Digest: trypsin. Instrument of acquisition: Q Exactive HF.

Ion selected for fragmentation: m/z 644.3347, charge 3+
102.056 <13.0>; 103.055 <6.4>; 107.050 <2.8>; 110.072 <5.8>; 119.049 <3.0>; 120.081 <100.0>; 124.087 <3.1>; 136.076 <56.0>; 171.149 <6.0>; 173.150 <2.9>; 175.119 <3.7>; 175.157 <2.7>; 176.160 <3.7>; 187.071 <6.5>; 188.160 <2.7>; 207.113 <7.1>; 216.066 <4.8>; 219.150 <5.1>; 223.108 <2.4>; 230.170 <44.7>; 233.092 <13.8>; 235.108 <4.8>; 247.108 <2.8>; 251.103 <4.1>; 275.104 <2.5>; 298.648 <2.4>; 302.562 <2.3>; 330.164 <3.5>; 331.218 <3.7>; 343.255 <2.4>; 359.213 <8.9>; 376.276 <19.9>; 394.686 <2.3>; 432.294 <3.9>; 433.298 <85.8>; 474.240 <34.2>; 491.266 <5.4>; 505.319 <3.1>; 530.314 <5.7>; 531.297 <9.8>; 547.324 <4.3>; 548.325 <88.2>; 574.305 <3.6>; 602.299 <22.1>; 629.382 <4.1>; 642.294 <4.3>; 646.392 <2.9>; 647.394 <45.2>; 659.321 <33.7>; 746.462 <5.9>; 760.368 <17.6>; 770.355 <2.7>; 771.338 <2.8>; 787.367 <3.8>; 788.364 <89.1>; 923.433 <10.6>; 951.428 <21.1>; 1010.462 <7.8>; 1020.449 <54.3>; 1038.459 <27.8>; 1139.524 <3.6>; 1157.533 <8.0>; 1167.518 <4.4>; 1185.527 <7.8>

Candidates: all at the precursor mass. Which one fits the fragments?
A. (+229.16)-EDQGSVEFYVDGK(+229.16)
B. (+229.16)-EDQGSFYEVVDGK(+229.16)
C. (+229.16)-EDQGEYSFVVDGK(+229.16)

(+229.16)-EDQGEYSFVVDGK(+229.16), option C. b and y ions matched to peaks: 8 for A, 10 for B and 13 for C.

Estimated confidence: 99%
Fragment assignments: immonium E 102.056, immonium F 120.081, immonium Y 136.076, GE internal 187.071, SF-CO internal 207.113, YS-CO internal 223.108, tag ion 230.170, YS-H2O internal 233.092, SF internal 235.108, YS internal 251.103, a1+ 331.218, b1+ 359.213, y1+ 376.276, y2+ 433.298, b2+ 474.240, y3-H2O+ 530.314, y3-NH3+ 531.297, y3+ 548.325, a3+ 574.305, b3+ 602.299, y4-H2O+ 629.382, b4-NH3+ 642.294, y4+ 647.394, b4+ 659.321, y5+ 746.462, a5+ 760.368, b5-H2O+ 770.355, b5-NH3+ 771.338, b5+ 788.364, a6+ 923.433, b6+ 951.428, a7+ 1010.462, b7-H2O+ 1020.449, b7+ 1038.459, a8+ 1157.533, b8-H2O+ 1167.518, b8+ 1185.527